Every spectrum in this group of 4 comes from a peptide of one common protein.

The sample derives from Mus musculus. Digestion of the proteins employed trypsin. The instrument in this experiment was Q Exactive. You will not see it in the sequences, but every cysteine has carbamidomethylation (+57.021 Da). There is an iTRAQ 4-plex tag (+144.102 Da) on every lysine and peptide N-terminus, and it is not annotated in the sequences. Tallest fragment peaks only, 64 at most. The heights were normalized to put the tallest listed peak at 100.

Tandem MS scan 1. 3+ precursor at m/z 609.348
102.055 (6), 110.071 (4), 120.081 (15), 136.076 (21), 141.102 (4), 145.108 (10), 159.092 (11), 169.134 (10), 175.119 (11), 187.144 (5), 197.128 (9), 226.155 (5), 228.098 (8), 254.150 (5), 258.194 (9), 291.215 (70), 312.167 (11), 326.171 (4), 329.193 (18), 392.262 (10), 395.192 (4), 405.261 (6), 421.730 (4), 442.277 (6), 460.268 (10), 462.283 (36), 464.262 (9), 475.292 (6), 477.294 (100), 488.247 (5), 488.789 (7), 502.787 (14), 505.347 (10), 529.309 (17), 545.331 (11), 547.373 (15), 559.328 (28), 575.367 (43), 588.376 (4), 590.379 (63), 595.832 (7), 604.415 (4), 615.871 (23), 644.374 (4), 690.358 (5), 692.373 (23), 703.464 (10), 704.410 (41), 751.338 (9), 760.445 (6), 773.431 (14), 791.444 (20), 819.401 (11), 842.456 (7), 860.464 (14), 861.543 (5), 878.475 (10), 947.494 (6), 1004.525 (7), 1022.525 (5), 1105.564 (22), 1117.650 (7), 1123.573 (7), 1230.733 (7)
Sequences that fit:
1) LFGIESSSGTILWK	99%
Assignments:
- 102.055: Imm-E
- 120.081: Imm-F
- 145.108: intact tag
- 159.092: Imm-W
- 258.194: b1
- 291.215: y1
- 405.261: b2
- 460.268: y2-NH3
- 462.283: b3
- 477.294: y2
- 547.373: a4
- 575.367: b4
- 590.379: y3
- 703.464: y4
- 704.410: b5
- 773.431: b6-H2O
- 791.444: b6
- 860.464: b7-H2O
- 878.475: b7
- 947.494: b8-H2O
- 1004.525: b9-H2O
- 1022.525: b9
- 1105.564: b10-H2O
- 1123.573: b10

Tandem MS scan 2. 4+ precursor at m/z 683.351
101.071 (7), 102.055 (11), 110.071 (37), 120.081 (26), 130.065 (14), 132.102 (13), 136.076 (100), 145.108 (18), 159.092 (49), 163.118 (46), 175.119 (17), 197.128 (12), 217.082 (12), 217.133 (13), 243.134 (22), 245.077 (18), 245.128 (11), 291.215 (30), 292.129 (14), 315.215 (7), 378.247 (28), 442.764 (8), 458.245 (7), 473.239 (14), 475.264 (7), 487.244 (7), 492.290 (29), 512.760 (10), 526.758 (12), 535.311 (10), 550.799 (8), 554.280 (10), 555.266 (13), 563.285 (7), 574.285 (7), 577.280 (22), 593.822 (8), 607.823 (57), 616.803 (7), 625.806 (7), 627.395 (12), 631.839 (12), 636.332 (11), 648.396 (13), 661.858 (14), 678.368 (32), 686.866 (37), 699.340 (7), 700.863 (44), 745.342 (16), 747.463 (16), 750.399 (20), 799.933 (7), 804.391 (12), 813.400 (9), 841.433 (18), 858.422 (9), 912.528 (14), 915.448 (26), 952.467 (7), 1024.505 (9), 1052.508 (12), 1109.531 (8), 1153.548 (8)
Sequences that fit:
1) GPVHLVHSENWVVYQYWNSK	90%
Assignments:
- 101.071: Imm-Q
- 102.055: Imm-E
- 110.071: Imm-H
- 136.076: Imm-Y
- 145.108: intact tag
- 159.092: Imm-W
- 197.128: int(PV)
- 217.082: int(SE)
- 291.215: y1
- 292.129: int(YQ)
- 378.247: y2
- 442.764: b7^2
- 475.264: y3-NH3
- 492.290: y3
- 535.311: b4
- 550.799: b9^2
- 607.823: b10^2
- 648.396: b5
- 678.368: y4
- 700.863: b11^2
- 747.463: b6
- 750.399: b12^2
- 799.933: b13^2
- 841.433: y5
- 952.467: y6-NH3

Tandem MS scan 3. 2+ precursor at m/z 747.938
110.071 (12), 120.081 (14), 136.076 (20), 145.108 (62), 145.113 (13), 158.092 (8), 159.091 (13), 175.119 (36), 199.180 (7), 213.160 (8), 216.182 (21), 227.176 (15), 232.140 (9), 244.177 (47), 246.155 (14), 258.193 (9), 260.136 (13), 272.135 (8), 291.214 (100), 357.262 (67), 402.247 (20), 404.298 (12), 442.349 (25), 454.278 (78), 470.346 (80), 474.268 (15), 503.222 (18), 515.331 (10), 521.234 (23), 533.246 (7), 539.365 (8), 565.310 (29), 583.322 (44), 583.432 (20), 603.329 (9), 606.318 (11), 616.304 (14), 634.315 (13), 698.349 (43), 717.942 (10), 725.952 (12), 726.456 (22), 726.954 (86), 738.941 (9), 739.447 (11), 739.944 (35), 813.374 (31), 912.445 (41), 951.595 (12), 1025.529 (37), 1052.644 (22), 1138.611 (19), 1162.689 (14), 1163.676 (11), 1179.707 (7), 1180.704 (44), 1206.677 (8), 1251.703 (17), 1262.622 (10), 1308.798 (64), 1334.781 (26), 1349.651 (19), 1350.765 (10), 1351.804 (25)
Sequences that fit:
1) VLLLVDDEYK	99%
Assignments:
- 136.076: Imm-Y
- 145.108: intact tag
- 199.180: int(LL-CO)
- 213.160: int(LV)
- 216.182: a1
- 227.176: int(LL)
- 244.177: b1
- 291.214: y1
- 357.262: b2
- 442.349: a3
- 454.278: y2
- 470.346: b3
- 565.310: y3-H2O
- 583.322: y3
- 583.432: b4
- 698.349: y4
- 813.374: y5
- 912.445: y6
- 1025.529: y7
- 1138.611: y8
- 1251.703: y9

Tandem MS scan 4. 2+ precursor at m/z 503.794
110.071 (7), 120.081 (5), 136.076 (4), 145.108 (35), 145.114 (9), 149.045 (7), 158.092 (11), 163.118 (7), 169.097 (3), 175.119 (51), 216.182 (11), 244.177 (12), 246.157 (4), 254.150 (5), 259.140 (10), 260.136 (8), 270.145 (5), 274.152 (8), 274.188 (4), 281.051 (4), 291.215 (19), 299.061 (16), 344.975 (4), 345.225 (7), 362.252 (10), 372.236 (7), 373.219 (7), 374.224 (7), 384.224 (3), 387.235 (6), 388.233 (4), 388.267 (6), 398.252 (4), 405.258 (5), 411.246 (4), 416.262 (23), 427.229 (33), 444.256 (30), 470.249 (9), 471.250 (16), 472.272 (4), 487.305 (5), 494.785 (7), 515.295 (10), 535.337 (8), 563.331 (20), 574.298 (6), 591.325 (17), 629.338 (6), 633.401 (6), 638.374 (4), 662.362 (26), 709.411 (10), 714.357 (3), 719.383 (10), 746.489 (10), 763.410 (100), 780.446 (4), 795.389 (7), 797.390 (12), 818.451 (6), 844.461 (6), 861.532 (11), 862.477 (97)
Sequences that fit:
1) VTAFPATR	99%
Assignments:
- 120.081: Imm-F
- 145.108: intact tag
- 158.092: y1-NH3
- 169.097: int(PA)
- 175.119: y1
- 216.182: a1
- 244.177: b1
- 259.140: y2-NH3
- 270.145: int(PAT)
- 345.225: b2
- 388.267: a3
- 398.252: b3-H2O
- 416.262: b3
- 427.229: y4-NH3
- 444.256: y4
- 494.785: precursor-H2O^2
- 535.337: a4
- 563.331: b4
- 574.298: y5-NH3
- 591.325: y5
- 662.362: y6
- 763.410: y7

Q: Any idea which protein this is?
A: ER membrane protein complex subunit 1 (Emc1, Q8C7X2).

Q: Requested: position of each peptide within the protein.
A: LFGIESSSGTILWK (549-562), VLLLVDDEYK (643-652), VTAFPATR (653-660), GPVHLVHSENWVVYQYWNSK (784-803).

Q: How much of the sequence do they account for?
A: The peptides cover 52 of the 997 residues, i.e. 5%.